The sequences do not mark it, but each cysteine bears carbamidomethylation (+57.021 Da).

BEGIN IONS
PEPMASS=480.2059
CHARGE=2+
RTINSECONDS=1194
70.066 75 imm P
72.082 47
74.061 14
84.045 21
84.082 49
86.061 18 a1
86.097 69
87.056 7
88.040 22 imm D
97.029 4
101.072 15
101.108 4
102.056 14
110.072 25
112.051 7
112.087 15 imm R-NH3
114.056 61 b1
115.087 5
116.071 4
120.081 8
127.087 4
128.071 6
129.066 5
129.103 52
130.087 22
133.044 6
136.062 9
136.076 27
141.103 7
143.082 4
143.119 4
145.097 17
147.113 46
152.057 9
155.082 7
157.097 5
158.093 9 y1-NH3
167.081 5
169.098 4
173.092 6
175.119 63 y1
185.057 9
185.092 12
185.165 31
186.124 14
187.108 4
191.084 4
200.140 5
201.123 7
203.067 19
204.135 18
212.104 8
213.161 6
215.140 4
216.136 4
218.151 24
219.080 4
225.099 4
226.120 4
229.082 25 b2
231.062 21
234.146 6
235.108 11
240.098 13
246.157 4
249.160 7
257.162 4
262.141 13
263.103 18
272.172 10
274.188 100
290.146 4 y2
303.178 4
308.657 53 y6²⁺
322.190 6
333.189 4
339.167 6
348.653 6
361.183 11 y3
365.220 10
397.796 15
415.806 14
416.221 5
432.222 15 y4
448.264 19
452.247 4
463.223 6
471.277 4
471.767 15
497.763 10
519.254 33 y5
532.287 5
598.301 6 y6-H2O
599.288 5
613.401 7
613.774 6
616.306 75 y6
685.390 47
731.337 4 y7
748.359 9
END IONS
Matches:
* [Acetyl]-ADDPSAADR: 0.99
Mods: acetylation on the N-terminus | Formula: C37H58N12O18 | Theoretical neutral mass: 958.3992 Da | Mass error: -2.0 ppm | Backbone bonds with an ion: 8 of 8 | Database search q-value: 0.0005 | Protein's organism: Homo sapiens | Observed mass: 958.397 Da | Order taken from the database: none

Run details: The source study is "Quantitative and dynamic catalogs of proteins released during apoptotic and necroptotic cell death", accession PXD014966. The biological source of the sample is Homo sapiens. Conditions of this sample: time: 7 h; method: label-free. Proteolysis was carried out with trypsin. Fragmentation = HCD.